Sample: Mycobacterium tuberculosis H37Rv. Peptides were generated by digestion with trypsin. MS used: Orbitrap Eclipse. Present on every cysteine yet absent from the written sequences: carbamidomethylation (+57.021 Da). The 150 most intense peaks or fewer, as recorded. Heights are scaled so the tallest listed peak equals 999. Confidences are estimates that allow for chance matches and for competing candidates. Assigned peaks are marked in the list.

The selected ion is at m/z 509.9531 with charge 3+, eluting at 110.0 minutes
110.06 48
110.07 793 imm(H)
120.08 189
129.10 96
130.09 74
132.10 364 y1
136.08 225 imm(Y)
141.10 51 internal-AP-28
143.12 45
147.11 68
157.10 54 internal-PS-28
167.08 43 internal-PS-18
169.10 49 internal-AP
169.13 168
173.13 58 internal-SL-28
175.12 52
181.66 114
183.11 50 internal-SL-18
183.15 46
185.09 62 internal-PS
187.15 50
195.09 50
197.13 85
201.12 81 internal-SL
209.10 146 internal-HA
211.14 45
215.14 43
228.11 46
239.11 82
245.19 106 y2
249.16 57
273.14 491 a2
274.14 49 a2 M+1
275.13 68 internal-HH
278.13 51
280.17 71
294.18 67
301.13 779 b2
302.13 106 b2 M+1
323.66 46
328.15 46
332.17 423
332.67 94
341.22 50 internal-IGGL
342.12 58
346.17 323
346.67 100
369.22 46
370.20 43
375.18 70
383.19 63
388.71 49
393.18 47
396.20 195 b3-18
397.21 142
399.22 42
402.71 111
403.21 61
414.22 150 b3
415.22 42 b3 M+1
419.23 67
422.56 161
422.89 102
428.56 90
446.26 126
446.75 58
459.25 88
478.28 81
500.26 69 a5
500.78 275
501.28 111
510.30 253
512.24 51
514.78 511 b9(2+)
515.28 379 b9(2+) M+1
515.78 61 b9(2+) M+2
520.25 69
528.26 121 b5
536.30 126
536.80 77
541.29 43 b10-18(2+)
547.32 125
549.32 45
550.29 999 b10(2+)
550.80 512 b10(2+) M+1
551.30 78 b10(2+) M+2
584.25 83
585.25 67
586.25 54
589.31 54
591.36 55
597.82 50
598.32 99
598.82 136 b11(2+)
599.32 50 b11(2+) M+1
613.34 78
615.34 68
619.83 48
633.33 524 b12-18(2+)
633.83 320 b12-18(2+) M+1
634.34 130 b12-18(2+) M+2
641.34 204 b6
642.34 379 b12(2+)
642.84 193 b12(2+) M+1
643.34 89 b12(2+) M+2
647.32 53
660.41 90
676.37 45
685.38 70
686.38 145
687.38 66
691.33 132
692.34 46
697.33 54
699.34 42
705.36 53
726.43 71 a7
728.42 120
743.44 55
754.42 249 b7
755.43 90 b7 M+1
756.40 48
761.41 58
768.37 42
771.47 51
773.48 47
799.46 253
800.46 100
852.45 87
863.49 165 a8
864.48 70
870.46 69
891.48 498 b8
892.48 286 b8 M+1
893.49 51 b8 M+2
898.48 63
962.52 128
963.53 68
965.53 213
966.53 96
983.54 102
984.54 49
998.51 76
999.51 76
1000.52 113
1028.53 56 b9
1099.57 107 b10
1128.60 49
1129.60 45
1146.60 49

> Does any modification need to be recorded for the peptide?
No modifications to list.

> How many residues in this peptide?
It has 14 residues.

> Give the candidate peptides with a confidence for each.
HYIGGLLHHAPSLL
Conf.: almost certain, 99%
Close rivals: n/a

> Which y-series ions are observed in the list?
y1 and y2.

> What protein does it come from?
Glutamine synthetase (glnA1, P9WN39), residues 304 to 317.